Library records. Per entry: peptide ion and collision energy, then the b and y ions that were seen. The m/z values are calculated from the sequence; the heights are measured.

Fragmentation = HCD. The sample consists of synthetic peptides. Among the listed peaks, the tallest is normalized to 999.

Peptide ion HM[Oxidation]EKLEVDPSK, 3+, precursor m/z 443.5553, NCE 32
147.113 246 y1
234.145 256 y2
271.623 8 b4++
285.102 105 b2
328.165 39 b5++
331.198 999 y3
392.687 57 b6++
394.213 5 y7++
414.144 64 b3
442.221 52 b7++
446.225 90 y4
458.261 13 y8++
499.734 204 b8++
522.782 6 y9++
542.239 67 b4
545.293 119 y5
548.261 17 b9++
591.777 13 b10++
596.300 25 y10++
655.323 12 b5
674.336 147 y6
784.366 35 b6
787.420 60 y7
883.434 17 b7
915.515 12 y8
998.461 30 b8

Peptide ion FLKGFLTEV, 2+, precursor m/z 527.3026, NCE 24
118.086 549 y1
247.129 353 y2
261.160 305 b2
348.177 291 y3
353.718 30 b6++
389.255 67 b3
404.242 129 b7++
446.276 185 b4
461.261 69 y4
468.763 570 b8++
593.345 162 b5
608.329 6 y5
665.350 33 y6
706.429 650 b6
793.445 656 y7
807.476 900 b7
906.529 97 y8
936.519 999 b8

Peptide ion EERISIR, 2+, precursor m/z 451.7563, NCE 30
175.119 399 y1
288.203 42 y2
322.714 344 y5++
375.235 323 y3
387.235 999 y6++
415.194 26 b3
488.319 233 y4
615.310 110 b5
728.394 188 b6

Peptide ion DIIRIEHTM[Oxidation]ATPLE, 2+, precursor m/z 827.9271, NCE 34
148.060 431 y1
229.118 66 b2
261.145 338 y2
358.197 999 y3
439.248 252 b7++
459.245 163 y4
489.772 389 b8++
498.303 110 b4
563.290 609 b9++
598.808 363 b10++
611.388 46 b5
649.332 182 b11++
697.858 76 b12++
740.430 341 b6
754.401 38 b13++
877.489 283 b7
978.537 82 b8
1196.609 41 b10
1297.657 76 b11

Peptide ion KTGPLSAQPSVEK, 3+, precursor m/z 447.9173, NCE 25
147.113 44 y1
230.150 17 b2
249.158 11 b5++
276.155 35 y2
280.158 225 y5++
287.171 21 b3
292.674 34 b6++
328.192 52 b7++
344.187 12 y6++
375.224 29 y3
379.706 13 y7++
384.224 64 b4
392.222 45 b8++
423.222 8 y8++
462.256 55 y4
497.308 159 b5
528.290 7 y10++
556.801 7 y11++
559.309 999 y5
584.340 190 b6
655.377 191 b7
687.367 66 y6
758.404 34 y7
783.436 65 b8
845.436 28 y8

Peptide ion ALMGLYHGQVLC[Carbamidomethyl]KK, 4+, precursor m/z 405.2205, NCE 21
147.113 29 y1
185.128 153 b2
274.665 5 y4++
378.203 14 y9+++
415.897 18 y10+++
416.739 22 y7++
434.904 176 y11+++
435.238 197 y3
478.585 721 y12+++
485.269 82 y8++
486.274 21 b5
516.279 42 y13+++
548.323 30 y4
566.800 153 y9++
623.342 114 y10++
647.391 16 y5
651.853 999 y11++
717.373 58 y12++
832.471 34 y7
969.530 5 y8